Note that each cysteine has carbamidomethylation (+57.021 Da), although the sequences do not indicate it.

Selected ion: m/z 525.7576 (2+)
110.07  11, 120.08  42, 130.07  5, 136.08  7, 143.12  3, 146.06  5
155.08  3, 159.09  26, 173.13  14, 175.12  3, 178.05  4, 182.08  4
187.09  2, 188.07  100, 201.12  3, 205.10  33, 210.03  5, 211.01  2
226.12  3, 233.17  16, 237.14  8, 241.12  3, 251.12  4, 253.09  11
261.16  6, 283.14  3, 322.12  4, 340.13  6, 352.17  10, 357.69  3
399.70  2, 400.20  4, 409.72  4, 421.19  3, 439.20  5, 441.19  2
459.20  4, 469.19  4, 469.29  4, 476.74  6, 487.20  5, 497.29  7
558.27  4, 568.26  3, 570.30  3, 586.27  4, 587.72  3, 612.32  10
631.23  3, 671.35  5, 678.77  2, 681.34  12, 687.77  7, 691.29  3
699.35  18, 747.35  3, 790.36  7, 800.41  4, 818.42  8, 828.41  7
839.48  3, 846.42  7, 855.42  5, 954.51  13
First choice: FLVHDSFW
How sure: confident
Modified residues: none; Formula: C53H67N11O12; Theoretical neutral mass: 1049.4971 Da; Matched intensity: 51%; Cleavages seen: 6 of 7; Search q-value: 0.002; Source protein: Basement membrane-specific heparan sulfate proteoglycan core protein (HSPG2, P98160); Residues: 589-596; Taxon: Homo sapiens; Order taken from the database: F1-L2
Explained peaks: y1 = 205.10; y2 = 352.17; y3 = 439.20; y5 = 691.29; y6 = 790.36; b2 = 261.16; b4 = 497.29; b5 = 612.32; b6 = 699.35; b7 = 846.42; y1-18 = 187.09; y3-18 = 421.19; b6-18 = 681.34; b7-18 = 828.41; a2 = 233.17; a6 = 671.35; a7 = 818.42; int. VH = 237.14; int. HD = 253.09; int. HDS-18 = 322.12; int. HDS = 340.13; int. HDSF = 487.20; Imm-H = 110.07; Imm-F = 120.08; Imm-W = 159.09

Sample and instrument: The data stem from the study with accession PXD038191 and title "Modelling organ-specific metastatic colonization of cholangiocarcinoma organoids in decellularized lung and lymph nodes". Organism(s): Homo sapiens. Experimental condition: material: decellularized lung tissue. Proteins were cut into peptides with trypsin. Acquisition details: instrument Orbitrap Fusion Lumos, fragmentation HCD.